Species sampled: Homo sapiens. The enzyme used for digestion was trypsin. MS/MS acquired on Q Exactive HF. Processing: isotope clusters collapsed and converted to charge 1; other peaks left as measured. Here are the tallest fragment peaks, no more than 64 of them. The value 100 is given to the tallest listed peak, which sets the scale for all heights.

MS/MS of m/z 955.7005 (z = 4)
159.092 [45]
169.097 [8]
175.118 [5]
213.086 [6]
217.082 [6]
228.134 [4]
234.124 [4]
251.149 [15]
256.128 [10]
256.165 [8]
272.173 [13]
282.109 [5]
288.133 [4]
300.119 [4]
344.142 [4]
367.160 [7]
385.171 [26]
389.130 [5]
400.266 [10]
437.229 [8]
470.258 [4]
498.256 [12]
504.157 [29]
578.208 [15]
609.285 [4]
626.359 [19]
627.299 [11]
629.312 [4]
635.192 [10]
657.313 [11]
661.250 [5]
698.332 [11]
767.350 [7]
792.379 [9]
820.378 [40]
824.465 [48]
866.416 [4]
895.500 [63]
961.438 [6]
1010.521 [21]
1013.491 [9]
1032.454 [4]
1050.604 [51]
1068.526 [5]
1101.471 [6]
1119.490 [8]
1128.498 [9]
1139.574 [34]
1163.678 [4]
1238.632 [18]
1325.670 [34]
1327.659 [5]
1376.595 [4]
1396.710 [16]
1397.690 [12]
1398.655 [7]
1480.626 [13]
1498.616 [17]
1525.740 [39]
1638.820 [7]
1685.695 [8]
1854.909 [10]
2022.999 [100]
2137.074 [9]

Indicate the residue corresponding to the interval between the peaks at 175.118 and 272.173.
With a residue mass of 97.053, proline (P) matches the gap of 97.055.

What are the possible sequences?
LHWGYYPDSYDTWIPASEIEASVEDAPTPEKPR
Confidence in the match: 0.99

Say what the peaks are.
y1	175.118
y2	272.173
y3	400.266
y5	626.359
y7	824.465
y8	895.500
y9	1010.521
y10	1139.574
y11	1238.632
y12	1325.670
y13	1396.710
y14	1525.740
y15	1638.820
y17	1854.909
y19	2022.999
y20++	1068.526
b2	251.149
b3	437.229
b5	657.313
b6	820.378
b8	1032.454
b9	1119.490
b12	1498.616
b9-H2O	1101.471
b12-H2O	1480.626
a6	792.379
PA internal	169.097
PD internal	213.086
DT internal	217.082
PAS internal	256.128
PDS-H2O internal	282.109
TW internal	288.133
PDS internal	300.119
VED internal	344.142
PASE internal	385.171
PASEI internal	498.256
PDSYD internal	578.208
PASEIE internal	627.299
imm(W)	159.092

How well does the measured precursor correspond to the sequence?
The mass error is -0.3 ppm, as the calculated m/z is 955.7008.

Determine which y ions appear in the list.
y1, y2, y3, y5, y7, y8, y9, y10, y11, y12, y13, y14, y15, y17, y19 and y20.